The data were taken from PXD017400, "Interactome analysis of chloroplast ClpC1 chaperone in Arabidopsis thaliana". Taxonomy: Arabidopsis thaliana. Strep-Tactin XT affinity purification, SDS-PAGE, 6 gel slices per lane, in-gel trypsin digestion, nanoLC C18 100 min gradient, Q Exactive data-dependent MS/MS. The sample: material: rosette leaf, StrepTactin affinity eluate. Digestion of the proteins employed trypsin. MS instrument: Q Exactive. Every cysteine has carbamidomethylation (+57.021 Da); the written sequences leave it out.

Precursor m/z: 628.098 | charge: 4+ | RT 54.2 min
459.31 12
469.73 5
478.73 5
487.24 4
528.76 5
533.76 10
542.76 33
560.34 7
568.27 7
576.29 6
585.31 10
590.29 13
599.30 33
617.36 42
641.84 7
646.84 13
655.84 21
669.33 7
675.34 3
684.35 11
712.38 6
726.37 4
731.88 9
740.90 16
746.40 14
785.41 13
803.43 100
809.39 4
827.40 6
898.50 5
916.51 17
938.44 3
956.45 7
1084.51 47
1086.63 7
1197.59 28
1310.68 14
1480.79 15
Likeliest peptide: LGHN(+0.98)FVGTEQILLGLIGEGTGIAAK [fairly confident, 90%]
Mods: deamidation on N4 | Monoisotopic mass: 2508.3588 Da | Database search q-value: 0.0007
Fragment ions: 560.34 (y6), 617.36 (y7 +G), 746.40 (y8 +E), 803.43 (y9 +G), 916.51 (y10 +I), 1086.63 (y12 +GL), 669.33 (b6), 827.40 (b8 +GT), 956.45 (b9 +E), 478.73 (b9²⁺), 1084.51 (b10 +Q), 542.76 (b10²⁺), 1197.59 (b11 +I), 599.30 (b11²⁺), 1310.68 (b12 +L), 655.84 (b12²⁺), 712.38 (b13²⁺ +L), 1480.79 (b14 +G), 740.90 (b14²⁺), 785.41 (y9-H2O), 898.50 (y10-H2O), 809.39 (b8-H2O), 938.44 (b9-H2O), 469.73 (b9-H2O²⁺), 533.76 (b10-H2O²⁺), 590.29 (b11-H2O²⁺), 646.84 (b12-H2O²⁺), 731.88 (b14-H2O²⁺)